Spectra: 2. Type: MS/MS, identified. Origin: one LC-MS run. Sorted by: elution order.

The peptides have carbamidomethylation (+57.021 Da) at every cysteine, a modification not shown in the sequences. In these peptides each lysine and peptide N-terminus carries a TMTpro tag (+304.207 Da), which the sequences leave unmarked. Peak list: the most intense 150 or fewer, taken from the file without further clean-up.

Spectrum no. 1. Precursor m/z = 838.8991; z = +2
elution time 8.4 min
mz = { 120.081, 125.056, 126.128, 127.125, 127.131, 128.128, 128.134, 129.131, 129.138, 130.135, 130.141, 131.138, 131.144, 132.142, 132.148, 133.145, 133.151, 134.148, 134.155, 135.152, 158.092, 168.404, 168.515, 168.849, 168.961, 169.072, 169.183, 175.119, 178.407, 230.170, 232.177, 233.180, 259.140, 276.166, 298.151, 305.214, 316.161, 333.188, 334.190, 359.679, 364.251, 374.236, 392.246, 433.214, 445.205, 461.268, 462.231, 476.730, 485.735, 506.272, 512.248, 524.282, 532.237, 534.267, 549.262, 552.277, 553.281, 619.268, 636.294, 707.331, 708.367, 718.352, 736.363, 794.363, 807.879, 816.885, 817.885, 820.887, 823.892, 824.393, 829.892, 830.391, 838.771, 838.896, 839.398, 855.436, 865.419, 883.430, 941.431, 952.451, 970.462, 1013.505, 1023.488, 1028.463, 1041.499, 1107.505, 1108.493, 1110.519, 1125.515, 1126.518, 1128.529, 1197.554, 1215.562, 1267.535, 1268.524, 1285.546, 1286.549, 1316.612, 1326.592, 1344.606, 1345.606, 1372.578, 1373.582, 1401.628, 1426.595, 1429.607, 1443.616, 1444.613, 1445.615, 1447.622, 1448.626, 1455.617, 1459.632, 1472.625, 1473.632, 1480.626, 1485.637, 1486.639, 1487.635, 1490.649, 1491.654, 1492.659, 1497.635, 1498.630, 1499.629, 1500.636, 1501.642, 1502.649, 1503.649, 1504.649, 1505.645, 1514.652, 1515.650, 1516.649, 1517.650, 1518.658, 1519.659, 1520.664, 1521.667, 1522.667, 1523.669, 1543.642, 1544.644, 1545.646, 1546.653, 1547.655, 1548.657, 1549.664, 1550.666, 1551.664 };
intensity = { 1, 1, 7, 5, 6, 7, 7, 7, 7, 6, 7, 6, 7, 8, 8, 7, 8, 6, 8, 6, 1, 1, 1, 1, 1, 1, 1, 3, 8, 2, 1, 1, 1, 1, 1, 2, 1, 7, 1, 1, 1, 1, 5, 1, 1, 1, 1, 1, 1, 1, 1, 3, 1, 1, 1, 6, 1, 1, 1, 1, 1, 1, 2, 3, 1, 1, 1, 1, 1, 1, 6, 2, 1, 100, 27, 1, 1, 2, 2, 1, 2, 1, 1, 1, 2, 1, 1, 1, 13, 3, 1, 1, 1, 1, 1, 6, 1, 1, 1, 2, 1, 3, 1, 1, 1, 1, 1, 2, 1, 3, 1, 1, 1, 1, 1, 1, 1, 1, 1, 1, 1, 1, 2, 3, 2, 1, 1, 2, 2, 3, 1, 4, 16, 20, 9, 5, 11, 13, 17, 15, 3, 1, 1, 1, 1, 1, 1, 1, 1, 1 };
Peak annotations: 175.119 is y1, 276.166 is y2, 333.188 is y3, 462.231 is y4, 549.262 is y5, 636.294 is y6, 707.331 is y7, 794.363 is y8, 941.431 is y9, 1028.463 is y10, 1125.515 is y11, 1285.546 is y12, 392.246 is b1, 552.277 is b2, 736.363 is b4, 883.430 is b5, 970.462 is b6, 1041.499 is b7, 1128.529 is b8, 1215.562 is b9, 1344.606 is b10, 1401.628 is b11, 158.092 is y1-NH3, 259.140 is y2-NH3, 316.161 is y3-NH3, 445.205 is y4-NH3, 532.237 is y5-NH3, 619.268 is y6-NH3, 1107.505 is y11-H2O, 1108.493 is y11-NH3, 1267.535 is y12-H2O, 1268.524 is y12-NH3, 534.267 is b2-H2O, 718.352 is b4-H2O, 865.419 is b5-H2O, 952.451 is b6-H2O, 1023.488 is b7-H2O, 1110.519 is b8-H2O, 1197.554 is b9-H2O, 1326.592 is b10-H2O, 364.251 is a1, 524.282 is a2, 708.367 is a4, 855.436 is a5, 1013.505 is a7, 1316.612 is a10, 829.892 is parent-H2O²⁺, 838.896 is parent²⁺, 120.081 is imm(F), 305.214 is whole tag, 126.128 is reporter, 127.125 is reporter, 127.131 is reporter, 128.128 is reporter, 128.134 is reporter, 129.131 is reporter, 129.138 is reporter, 130.135 is reporter, 130.141 is reporter, 131.138 is reporter, 131.144 is reporter, 132.142 is reporter, 132.148 is reporter, 133.145 is reporter, 133.151 is reporter, 134.148 is reporter, 134.155 is reporter, 135.152 is reporter, 334.190 is y3 13C, 553.281 is b2 13C, 830.391 is parent-H2O²⁺ 13C, 839.398 is parent²⁺ 13C, 1126.518 is y11 13C, 1286.549 is y12 13C, 1345.606 is b10 13C
Possible identities: {"SCPSFSASSEGTR": 0.99}
Monoisotopic mass: 1675.7796 Da
Error: +2.4 ppm
Share of listed intensity explained: 66%
Source protein: Deoxycytidine kinase (DCK, P27707)
Order taken from the database: none

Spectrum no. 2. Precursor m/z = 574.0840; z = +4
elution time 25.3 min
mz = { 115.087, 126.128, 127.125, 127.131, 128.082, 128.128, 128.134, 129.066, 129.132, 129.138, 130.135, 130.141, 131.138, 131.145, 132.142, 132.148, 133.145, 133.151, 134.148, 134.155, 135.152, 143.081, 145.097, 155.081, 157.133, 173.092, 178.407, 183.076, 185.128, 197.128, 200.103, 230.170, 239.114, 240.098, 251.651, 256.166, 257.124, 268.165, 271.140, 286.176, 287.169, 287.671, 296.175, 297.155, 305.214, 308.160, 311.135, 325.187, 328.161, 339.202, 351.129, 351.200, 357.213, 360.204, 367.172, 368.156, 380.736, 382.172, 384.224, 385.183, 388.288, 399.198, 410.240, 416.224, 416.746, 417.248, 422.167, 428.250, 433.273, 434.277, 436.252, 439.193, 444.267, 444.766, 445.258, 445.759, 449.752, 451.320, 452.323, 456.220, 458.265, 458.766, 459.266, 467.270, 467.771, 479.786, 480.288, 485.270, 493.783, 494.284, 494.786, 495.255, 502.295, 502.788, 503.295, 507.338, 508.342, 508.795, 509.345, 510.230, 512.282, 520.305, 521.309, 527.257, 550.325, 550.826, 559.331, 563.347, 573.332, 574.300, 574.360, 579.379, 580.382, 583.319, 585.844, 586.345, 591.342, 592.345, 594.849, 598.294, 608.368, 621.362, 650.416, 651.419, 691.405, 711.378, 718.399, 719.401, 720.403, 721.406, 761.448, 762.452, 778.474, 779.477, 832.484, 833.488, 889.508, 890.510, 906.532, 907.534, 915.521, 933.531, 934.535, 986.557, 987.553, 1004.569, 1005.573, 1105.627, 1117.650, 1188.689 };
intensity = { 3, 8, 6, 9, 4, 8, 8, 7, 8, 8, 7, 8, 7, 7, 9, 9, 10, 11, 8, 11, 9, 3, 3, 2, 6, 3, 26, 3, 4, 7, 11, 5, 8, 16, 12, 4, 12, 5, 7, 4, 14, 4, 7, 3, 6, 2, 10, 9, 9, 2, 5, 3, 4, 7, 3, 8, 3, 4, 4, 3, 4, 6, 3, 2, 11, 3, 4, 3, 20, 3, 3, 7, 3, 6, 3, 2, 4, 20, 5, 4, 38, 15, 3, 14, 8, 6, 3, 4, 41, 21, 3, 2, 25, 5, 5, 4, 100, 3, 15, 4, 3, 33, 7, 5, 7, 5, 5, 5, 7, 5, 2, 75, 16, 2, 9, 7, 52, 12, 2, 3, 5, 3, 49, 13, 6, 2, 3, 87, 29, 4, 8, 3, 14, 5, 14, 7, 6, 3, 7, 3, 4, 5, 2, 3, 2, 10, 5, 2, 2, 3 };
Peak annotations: 451.320 is y1, 508.342 is y2, 579.379 is y3, 650.416 is y4, 778.474 is y5, 906.532 is y6, 1105.627 is y8, 433.273 is b1, 520.305 is b2, 591.342 is b3, 719.401 is b4, 832.484 is b5, 933.531 is b6, 1004.569 is b7, 1117.650 is b8, 1188.689 is b9, 761.448 is y5-NH3, 889.508 is y6-NH3, 445.258 is y6-NH3²⁺, 502.295 is b2-H2O, 915.521 is b6-H2O, 986.557 is b7-H2O, 563.347 is a3, 691.405 is a4, 115.087 is internal-AA-CO, 129.066 is internal-AG, 143.081 is internal-AA, 145.097 is internal-TA-CO, 155.081 is internal-TA-H2O, 157.133 is internal-AL-CO, 173.092 is internal-TA, 185.128 is internal-AL, 200.103 is internal-AQ, 256.166 is internal-ALA, 257.124 is internal-QQ, 268.165 is internal-LTA-H2O, 271.140 is internal-AAQ, 286.176 is internal-LTA, 328.161 is internal-AQQ, 357.213 is internal-TALA, 384.224 is internal-LAAQ, 385.183 is internal-QQQ, 399.198 is internal-AAQQ, 456.220 is internal-AQQQ, 305.214 is whole tag, 126.128 is reporter, 127.125 is reporter, 127.131 is reporter, 128.128 is reporter, 128.134 is reporter, 129.132 is reporter, 129.138 is reporter, 130.135 is reporter, 130.141 is reporter, 131.138 is reporter, 131.145 is reporter, 132.142 is reporter, 132.148 is reporter, 133.145 is reporter, 133.151 is reporter, 134.148 is reporter, 134.155 is reporter, 135.152 is reporter, 434.277 is b1 13C, 445.759 is y6-NH3²⁺ 13C, 452.323 is y1 13C, 503.295 is b2-H2O 13C, 509.345 is y2 13C, 521.309 is b2 13C, 580.382 is y3 13C, 592.345 is b3 13C, 651.419 is y4 13C, 720.403 is b4 13C, 721.406 is b4 13C2, 762.452 is y5-NH3 13C, 779.477 is y5 13C, 833.488 is b5 13C, 890.510 is y6-NH3 13C, 907.534 is y6 13C, 934.535 is b6 13C, 987.553 is b7-H2O 13C, 1005.573 is b7 13C
Possible identities: {"QSAQLTALAAQQQAAGK": 0.99}
Monoisotopic mass: 2292.3047 Da
Error: +1.0 ppm
Share of listed intensity explained: 67%
Source protein: Synapse-associated protein 1 (SYAP1, Q96A49)
Order taken from the database: A10-Q11

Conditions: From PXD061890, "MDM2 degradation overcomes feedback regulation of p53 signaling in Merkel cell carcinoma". The biological source of the sample is Homo sapiens. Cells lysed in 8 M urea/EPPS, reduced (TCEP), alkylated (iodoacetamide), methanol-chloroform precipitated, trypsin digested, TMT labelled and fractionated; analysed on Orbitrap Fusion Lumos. Digested with trypsin. Setup: Orbitrap Fusion Lumos, HCD.